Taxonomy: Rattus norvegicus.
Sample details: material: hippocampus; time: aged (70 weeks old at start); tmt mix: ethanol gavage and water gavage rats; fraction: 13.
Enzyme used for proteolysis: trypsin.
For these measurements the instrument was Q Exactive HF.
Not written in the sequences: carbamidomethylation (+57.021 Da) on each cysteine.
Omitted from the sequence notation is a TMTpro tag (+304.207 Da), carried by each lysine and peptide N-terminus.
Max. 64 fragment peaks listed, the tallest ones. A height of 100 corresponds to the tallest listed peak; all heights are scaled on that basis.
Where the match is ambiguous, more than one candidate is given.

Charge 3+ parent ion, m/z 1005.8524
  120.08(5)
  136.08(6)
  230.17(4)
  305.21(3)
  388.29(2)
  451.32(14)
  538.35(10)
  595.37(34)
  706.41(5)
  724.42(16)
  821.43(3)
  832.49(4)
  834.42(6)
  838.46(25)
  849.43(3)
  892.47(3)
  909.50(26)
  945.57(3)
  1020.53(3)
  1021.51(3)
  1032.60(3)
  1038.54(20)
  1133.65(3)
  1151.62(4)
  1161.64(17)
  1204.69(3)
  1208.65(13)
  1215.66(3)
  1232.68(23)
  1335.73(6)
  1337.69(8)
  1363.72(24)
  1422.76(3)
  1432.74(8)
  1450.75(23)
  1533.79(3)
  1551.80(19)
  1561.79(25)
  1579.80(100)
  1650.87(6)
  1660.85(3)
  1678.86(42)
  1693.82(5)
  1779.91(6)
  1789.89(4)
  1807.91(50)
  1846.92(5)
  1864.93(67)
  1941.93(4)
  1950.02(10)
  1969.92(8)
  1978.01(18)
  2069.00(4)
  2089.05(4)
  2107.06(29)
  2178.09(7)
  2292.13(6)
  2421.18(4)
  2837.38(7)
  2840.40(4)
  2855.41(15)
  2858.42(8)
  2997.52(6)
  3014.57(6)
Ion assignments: 451.32 y1, 538.35 y2, 595.37 y3, 724.42 y4, 838.46 y5, 909.50 y6, 1038.54 y7, 1151.62 y8, 1208.65 y9, 1337.69 y10, 832.49 b4, 945.57 b5, 1032.60 b6, 1161.64 b7, 1232.68 b8, 1363.72 b9, 1450.75 b10, 1579.80 b11, 1678.86 b12, 1807.91 b13, 1864.93 b14, 1978.01 b15, 2107.06 b16, 2178.09 b17, 2292.13 b18, 2421.18 b19, 706.41 y4-H2O, 821.43 y5-NH3, 892.47 y6-NH3, 1020.53 y7-H2O, 1021.51 y7-NH3, 1215.66 b8-NH3, 1432.74 b10-H2O, 1561.79 b11-H2O, 1660.85 b12-H2O, 1789.89 b13-H2O, 1846.92 b14-H2O, 2089.05 b16-H2O, 1133.65 a7, 1204.69 a8, 1335.73 a9, 1422.76 a10, 1551.80 a11, 1650.87 a12, 1779.91 a13, 1950.02 a15, 305.21 whole tag
Match: LREELSEAMSEVEGLEANEGSK
Reliability: 99%
Could also be: none found
Chemical formula: C114[13C]14H213N29[15N]4O47S | Theoretical neutral mass: 3014.5363 Da | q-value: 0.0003 | Observed mass: 3014.535 Da | Order taken from the database: L1-E4